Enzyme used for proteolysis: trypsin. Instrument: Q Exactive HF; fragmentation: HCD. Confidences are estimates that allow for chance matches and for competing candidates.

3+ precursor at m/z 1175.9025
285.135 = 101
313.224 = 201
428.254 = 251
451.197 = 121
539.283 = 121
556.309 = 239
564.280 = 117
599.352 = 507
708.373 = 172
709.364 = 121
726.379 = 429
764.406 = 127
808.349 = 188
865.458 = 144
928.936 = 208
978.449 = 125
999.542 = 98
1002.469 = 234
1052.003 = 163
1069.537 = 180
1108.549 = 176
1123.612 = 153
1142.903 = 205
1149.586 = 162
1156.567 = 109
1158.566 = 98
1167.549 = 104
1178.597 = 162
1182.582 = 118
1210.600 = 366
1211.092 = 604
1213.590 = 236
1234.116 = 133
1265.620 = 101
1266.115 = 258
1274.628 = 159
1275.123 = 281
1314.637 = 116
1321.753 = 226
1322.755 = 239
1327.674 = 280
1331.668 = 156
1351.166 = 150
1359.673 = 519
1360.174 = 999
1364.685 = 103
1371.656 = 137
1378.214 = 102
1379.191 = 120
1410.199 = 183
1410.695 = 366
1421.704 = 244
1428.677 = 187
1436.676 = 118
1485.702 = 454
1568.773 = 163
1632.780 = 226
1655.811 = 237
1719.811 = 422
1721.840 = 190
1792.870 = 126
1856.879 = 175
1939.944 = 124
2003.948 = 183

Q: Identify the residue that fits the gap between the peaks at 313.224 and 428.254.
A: For a gap of 115.030, the match is aspartate (D), with residue mass 115.027.

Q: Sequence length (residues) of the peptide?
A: 33 residues long.

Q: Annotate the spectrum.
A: 285.135 -> int(FH), 313.224 -> b3, 428.254 -> b4, 451.197 -> y3, 539.283 -> b5-17, 556.309 -> b5, 564.280 -> y4, 764.406 -> y6, 808.349 -> b7, 865.458 -> y7, 928.936 -> y18^2+, 978.449 -> b9, 1002.469 -> y19^2+, 1052.003 -> y20^2+, 1069.537 -> y9, 1108.549 -> y21^2+, 1149.586 -> y11-64, 1156.567 -> y10, 1178.597 -> y23-64^2+, 1210.600 -> y23^2+, 1211.092 -> y23^2+ isotope, 1213.590 -> y11, 1265.620 -> y24-18^2+, 1266.115 -> y24-17^2+, 1274.628 -> y24^2+, 1275.123 -> y24^2+ isotope, 1314.637 -> y12, 1327.674 -> y26-64^2+, 1351.166 -> y26-17^2+, 1359.673 -> y26^2+, 1360.174 -> y26^2+ isotope, 1364.685 -> y14-64, 1371.656 -> y13, 1410.199 -> y27^2+, 1410.695 -> y27^2+ isotope, 1421.704 -> y15-64, 1428.677 -> y14, 1485.702 -> y15, 1568.773 -> y16-64, 1632.780 -> y16, 1655.811 -> y17-64, 1719.811 -> y17, 1792.870 -> y18-64, 1856.879 -> y18, 1939.944 -> y19-64, 2003.948 -> y19

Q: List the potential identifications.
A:
1. KLADQC[Trioxidation]TGLQGFLVFHSFGGGTGSGFTSLLM[Oxidation]ER - 90%

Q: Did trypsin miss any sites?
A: Cleavage was missed after K1, for a total of 1.

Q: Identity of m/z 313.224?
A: You are looking at b3 at m/z 313.224, which corresponds to the first 3 residues (KLA), charge 1+.

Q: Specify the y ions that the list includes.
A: y3, y4, y6, y7, y9, y10, y11, y12, y13, y14, y15, y16, y17, y18, y19, y20, y21, y23, y24, y26 and y27.

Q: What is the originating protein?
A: Tubulin alpha-1A chain (TUBA1A, Q71U36), residues 124 to 156 (shared; other genes: 2).